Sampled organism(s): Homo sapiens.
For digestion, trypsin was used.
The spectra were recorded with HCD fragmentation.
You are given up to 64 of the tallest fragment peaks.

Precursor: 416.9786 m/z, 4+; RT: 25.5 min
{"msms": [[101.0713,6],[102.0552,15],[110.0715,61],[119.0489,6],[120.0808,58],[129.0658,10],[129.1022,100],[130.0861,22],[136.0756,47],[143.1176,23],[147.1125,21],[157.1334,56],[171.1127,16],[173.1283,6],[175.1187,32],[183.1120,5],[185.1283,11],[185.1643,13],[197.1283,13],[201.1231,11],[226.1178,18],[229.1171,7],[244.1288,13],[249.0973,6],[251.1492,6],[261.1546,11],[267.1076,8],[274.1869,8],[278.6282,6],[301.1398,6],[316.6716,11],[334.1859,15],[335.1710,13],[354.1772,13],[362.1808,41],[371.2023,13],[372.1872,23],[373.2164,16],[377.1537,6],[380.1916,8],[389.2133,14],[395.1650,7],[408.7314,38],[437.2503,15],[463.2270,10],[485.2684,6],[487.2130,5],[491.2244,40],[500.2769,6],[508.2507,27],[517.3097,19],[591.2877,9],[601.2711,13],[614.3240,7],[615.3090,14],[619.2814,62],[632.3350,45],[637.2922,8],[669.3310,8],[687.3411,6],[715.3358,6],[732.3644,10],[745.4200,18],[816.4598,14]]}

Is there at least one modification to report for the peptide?
No, there is none to report.

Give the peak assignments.
129.10 y1-H2O, 619.28 b5-H2O, 110.07 imm(H), 157.13 internal AL-CO, 632.34 y5, 362.18 b3-H2O, 491.22 b4-H2O, 408.73 y7++, 508.25 internal LHEQ, 143.12 internal VA-CO, 372.19 y3-NH3, 130.09 y1-NH3, 147.11 y1, 517.31 y4, 745.42 y6, 373.22 y6++, 171.11 internal VA, 102.06 a1, 615.31 y5-NH3, 816.46 y7, 389.21 y3, 244.13 y2-NH3, 371.20 y3-H2O, 185.13 internal AL, 261.15 y2, 316.67 y5++, 201.12 internal LD-CO, 732.36 b6-H2O, 637.29 b5, 380.19 b3, 267.11 internal HE, 395.17 internal HEQ, 614.32 y5-H2O, 229.12 internal LD, 377.15 internal HEQ-H2O, 485.27 internal LDKQ, 101.07 imm(Q), 251.15 internal LH, 500.28 y4-NH3, 249.10 internal HE-H2O

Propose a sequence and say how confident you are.
ELHEQLVALDKQNK
Conf.: confident, 98%

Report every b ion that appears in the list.
b3 and b5.

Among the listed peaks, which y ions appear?
y1, y2, y3, y4, y5, y6 and y7.

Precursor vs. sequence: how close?
Calculation gives m/z 416.9796, hence an error of -2.4 ppm.